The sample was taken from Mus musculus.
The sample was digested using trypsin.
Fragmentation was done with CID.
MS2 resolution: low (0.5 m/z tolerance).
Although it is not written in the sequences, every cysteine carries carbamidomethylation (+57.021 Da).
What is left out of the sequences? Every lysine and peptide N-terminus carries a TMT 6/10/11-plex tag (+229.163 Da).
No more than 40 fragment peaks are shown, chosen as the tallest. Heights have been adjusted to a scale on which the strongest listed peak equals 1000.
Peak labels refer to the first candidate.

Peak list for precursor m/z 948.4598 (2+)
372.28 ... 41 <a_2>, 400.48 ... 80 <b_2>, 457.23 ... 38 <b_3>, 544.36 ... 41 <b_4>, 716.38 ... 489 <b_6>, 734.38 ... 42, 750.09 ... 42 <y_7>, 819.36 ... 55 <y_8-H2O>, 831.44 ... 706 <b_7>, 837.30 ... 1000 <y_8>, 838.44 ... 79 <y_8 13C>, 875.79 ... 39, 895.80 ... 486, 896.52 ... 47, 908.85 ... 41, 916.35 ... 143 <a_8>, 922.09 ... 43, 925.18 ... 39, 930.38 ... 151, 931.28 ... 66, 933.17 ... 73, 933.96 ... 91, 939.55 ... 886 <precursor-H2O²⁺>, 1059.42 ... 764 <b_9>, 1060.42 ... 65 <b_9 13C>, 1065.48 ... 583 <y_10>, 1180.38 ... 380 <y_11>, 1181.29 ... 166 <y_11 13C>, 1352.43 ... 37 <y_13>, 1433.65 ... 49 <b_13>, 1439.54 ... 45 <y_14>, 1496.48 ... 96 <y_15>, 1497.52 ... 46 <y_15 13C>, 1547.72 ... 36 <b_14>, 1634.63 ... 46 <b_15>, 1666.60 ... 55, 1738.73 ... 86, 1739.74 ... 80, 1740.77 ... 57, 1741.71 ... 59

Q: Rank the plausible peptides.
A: GLGSGDDLDSSSLNSSR
Confidence: confident

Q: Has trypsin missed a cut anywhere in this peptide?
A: None.

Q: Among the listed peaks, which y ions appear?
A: y7, y8, y10, y11, y13, y14 and y15.

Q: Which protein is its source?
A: E3 ubiquitin-protein ligase RNF34 (Rnf34, Q99KR6), residues 152 to 168.

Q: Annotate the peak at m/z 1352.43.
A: m/z 1352.43 corresponds to y_13, i.e. the last 13 residues (GDDLDSSSLNSSR), charge 1+.